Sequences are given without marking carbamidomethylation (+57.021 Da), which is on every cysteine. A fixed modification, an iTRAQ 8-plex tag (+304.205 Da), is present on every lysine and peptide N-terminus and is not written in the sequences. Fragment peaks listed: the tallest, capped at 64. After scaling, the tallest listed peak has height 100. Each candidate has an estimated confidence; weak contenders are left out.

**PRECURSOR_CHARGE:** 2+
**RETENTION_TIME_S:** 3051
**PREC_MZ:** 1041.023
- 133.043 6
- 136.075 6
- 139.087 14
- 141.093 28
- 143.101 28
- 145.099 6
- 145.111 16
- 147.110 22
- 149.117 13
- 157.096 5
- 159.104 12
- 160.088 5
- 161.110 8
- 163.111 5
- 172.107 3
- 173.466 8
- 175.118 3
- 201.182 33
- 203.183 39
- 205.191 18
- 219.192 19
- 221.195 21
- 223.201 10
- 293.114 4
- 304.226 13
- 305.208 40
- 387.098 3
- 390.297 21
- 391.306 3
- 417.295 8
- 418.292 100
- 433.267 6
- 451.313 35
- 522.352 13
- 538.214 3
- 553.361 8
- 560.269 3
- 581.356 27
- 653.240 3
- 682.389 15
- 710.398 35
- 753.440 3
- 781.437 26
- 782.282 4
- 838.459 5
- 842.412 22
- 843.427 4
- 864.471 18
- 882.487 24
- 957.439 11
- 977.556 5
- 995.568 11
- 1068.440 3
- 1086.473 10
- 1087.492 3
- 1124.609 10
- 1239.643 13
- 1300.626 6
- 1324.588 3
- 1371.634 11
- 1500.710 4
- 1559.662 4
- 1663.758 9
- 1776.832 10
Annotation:
mz,ion
133.043,Imm-C(cam)
136.075,Imm-Y
293.114,int(YE)
390.297,a1
418.292,b1
451.313,y1
522.352,y2
553.361,a2
581.356,b2
682.389,y3
710.398,b3
753.440,a4
781.437,b4
842.412,y4
864.471,b5-H2O
882.487,b5
957.439,y5
977.556,b6-H2O
995.568,b6
1086.473,y6
1124.609,b7
1239.643,b8
1300.626,y8
1371.634,y9
1500.710,y10
1663.758,y11
Potential peptides: {"IYEATLEDCCAK": "tentative", "LYEATLEDCCAK": "tentative"}
Leucine and isoleucine cannot be told apart here.

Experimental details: organism=Sus scrofa domesticus. Protease: trypsin. The fragmentation method was HCD, and the measurements were made on Orbitrap Fusion.